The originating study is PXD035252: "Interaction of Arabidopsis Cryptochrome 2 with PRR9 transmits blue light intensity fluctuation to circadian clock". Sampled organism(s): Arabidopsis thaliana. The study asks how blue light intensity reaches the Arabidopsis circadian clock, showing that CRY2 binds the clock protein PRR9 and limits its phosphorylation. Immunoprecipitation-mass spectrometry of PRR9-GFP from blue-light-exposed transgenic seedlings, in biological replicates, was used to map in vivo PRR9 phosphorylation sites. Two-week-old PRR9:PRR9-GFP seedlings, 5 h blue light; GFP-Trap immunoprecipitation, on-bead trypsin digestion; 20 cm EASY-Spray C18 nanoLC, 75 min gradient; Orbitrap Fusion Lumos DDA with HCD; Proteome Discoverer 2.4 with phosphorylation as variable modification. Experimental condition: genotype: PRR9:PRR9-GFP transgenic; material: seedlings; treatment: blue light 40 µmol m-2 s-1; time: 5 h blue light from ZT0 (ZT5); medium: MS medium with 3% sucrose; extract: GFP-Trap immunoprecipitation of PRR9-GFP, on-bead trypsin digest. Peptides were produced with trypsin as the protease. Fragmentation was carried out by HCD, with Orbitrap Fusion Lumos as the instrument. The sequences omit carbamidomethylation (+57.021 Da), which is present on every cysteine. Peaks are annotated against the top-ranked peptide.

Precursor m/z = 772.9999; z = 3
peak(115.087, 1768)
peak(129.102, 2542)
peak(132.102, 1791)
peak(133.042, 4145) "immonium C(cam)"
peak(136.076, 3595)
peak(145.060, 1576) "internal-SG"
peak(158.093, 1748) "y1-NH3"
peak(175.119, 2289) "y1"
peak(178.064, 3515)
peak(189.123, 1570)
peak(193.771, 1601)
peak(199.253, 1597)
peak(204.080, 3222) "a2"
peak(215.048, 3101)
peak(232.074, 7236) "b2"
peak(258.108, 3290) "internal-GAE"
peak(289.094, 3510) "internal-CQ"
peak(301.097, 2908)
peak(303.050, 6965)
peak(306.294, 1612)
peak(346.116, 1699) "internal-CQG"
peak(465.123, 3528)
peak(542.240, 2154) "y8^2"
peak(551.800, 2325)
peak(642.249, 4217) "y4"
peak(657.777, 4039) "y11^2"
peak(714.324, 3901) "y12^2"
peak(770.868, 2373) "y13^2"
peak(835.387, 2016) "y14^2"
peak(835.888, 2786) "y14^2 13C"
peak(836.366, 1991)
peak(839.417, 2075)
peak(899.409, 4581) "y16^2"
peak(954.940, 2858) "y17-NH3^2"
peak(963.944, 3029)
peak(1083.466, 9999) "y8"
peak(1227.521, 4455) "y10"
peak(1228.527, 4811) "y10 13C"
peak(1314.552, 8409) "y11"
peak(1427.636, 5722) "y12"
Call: ACCQGAEILSGSPSKEFCCR [firm]
Modifications: only the fixed ones
Molecular formula: C92H149N29O33S4
Calculated mass: 2315.9755 Da
Intensity explained: 67%
Measured neutral mass: 2315.978 Da
Order taken from the database: A1-C2, C3-Q4, G5-A6, G11-S12, P13-E16, F17-C19